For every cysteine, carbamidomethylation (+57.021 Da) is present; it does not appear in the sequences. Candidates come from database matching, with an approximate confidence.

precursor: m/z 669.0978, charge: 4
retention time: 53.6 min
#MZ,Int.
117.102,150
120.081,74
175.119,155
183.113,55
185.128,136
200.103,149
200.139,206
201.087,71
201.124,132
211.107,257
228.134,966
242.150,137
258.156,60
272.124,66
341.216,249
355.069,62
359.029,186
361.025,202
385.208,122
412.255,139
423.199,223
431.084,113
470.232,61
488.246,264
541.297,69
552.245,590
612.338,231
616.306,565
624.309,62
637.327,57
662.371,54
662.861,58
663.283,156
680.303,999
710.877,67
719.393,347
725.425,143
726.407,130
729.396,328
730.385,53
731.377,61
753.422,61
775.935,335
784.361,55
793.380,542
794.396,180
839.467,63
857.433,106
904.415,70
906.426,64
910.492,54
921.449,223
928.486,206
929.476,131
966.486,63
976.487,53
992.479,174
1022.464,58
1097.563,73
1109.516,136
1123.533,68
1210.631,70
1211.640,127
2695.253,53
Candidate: VQIAEAINLQDKNLMAQLQETM(ox)R
Conf.: very high
Modifications: oxidation on M22 | Elemental formula: C112H193N33O38S2 | Precursor mass error: -0.2 ppm | Backbone bonds with an ion: 17 of 22 | Protein match: GTPase-activating protein and VPS9 domain-containing protein 1 (GAPVD1, Q14C86) | Taxon: Homo sapiens | Neutral mass: 2672.362 Da | Order taken from the database: V1-Q2, L9-K12, T21-M22
Fragment ions:
y1: 175.119
int. IA: 185.128
int. AQ: 200.103
a2: 200.139
int. AE: 201.087
b2-NH3: 211.107
b2: 228.134
int. QI: 242.150
y2-CH4SO: 258.156
int. AEA: 272.124
b3: 341.216
int. IAEA: 385.208
b4: 412.255
y3: 423.199
y4-CH4SO: 488.246
b5: 541.297
y4: 552.245
b6: 612.338
y5-CH4SO: 616.306
b12^2+: 662.371
y5-NH3: 663.283
y5: 680.303
b13-NH3^2+: 710.877
b13^2+: 719.393
b7: 725.425
y12-NH3^2+: 731.377
b14^2+: 775.935
y6: 793.380
b8: 839.467
y7-NH3: 904.415
y7: 921.449
y8-CH4SO: 928.486
y16-NH3^2+: 966.486
y8: 992.479
y9: 1123.533

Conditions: The sample derives from Homo sapiens. The enzyme used for digestion was trypsin. MS2 fragmentation method: HCD.